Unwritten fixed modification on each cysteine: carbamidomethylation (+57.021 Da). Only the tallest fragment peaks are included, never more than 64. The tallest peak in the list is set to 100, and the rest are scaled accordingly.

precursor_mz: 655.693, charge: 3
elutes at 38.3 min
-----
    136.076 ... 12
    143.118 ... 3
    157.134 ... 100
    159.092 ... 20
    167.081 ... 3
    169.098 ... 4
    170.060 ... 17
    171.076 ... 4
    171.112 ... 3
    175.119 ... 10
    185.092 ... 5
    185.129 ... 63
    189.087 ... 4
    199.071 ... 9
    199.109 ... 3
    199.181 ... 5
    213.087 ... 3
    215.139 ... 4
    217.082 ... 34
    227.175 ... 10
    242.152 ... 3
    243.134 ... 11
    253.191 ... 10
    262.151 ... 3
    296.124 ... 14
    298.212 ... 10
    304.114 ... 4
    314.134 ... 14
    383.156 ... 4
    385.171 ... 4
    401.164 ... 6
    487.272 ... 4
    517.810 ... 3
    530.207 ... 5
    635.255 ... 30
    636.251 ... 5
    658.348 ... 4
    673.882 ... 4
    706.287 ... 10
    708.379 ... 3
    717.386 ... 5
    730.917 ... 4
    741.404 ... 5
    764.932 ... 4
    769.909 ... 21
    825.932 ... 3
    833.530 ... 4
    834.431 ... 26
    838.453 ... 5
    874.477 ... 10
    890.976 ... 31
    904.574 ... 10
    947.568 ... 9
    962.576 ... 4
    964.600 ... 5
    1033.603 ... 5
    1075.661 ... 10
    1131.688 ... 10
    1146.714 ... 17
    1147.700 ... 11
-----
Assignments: [(157.134, "a2"), (167.081, "int(PS-18)"), (169.098, "int(AP)"), (185.092, "int(PS)"), (185.129, "b2"), (199.181, "int(LL-28)"), (215.139, "int(LE-28)"), (217.082, "y2-18"), (227.175, "int(LL)"), (243.134, "int(LE)"), (296.124, "int(PSE-18)"), (298.212, "b3"), (304.114, "y3-18"), (314.134, "int(PSE)"), (385.171, "int(APSE)"), (401.164, "int(PSES)"), (530.207, "int(PSESE)"), (635.255, "y6"), (706.287, "y7"), (741.404, "y14(2+)"), (769.909, "y15(2+)"), (834.431, "y16(2+)"), (890.976, "y17(2+)"), (947.568, "b9"), (1131.688, "b11")]
Call: ALLEGPRPIALKAPSESES (fairly high)
Mods: none | Elemental formula: C86H145N23O29 | Calculated mass: 1964.0579 Da | Explained intensity: 66% | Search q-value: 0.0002 | Organism: Caulobacter vibrioides | Precursor neutral mass: 1964.057 Da | Stretches of unproven order: A1-L2, P6-I9, A10-L11, P14-S19

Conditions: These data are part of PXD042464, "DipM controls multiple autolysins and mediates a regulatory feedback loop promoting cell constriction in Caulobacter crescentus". The biological material was derived from Caulobacter vibrioides. Experimental condition: strain: NA1000 derivative; material: cells; extract: anti-FLAG co-immunoprecipitation after formaldehyde crosslinking. The proteins were cleaved with trypsin. Instrument: Q Exactive Plus (fragmentation by HCD).